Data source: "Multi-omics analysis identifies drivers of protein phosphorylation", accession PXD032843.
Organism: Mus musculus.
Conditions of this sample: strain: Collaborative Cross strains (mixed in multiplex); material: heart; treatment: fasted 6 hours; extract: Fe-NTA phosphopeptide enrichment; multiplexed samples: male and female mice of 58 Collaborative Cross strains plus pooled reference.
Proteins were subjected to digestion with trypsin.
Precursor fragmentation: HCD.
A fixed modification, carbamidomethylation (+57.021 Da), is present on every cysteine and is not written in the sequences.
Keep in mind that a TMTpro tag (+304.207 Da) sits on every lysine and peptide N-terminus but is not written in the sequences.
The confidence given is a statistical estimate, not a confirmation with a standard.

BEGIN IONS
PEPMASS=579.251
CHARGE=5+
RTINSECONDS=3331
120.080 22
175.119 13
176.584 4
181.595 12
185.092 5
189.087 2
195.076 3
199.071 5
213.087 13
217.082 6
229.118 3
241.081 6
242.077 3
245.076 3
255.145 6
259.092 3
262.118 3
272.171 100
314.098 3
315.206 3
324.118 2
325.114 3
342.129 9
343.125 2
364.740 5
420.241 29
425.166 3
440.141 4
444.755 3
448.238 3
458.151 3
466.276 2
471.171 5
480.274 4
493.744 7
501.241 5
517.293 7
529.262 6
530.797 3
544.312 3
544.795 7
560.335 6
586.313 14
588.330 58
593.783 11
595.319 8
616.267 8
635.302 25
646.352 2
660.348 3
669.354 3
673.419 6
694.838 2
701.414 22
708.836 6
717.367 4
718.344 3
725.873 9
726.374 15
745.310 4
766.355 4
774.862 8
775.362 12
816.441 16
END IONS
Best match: RVS[+79.9663]VCAETFNPDEEEEDNDPR
Assignment confidence: very strong
Intensity explained: 59%
Bonds covered: 9 of 20
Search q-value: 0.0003
Taxon: Mus musculus
Peak labels:
  175.12 y1
  272.17 y2
  501.24 y4
  616.27 y5
  745.31 y6
  493.74 b5++
  529.26 b6++
  593.78 b7++
  774.86 b10++
  255.15 y2-NH3
  315.21 b3-H3PO4++
  364.74 b4-H3PO4++
  444.76 b5-H3PO4++
  480.27 b6-H3PO4++
  544.80 b7-H3PO4++
  595.32 b8-H3PO4++
  635.30 b8-H2O++
  708.84 b9-H2O++
  725.87 b10-H3PO4++
  766.36 b10-NH3++
  185.09 int(PD-CO)
  213.09 int(PD)
  217.08 int(DE-CO)
  241.08 int(EE-H2O)
  245.08 int(DE)
  259.09 int(EE)
  262.12 int(FN)
  324.12 int(PDE-H2O)
  342.13 int(PDE)
  471.17 int(PDEE)
  120.08 immonium F
  726.37 b10-H3PO4++ 13C
  775.36 b10++ 13C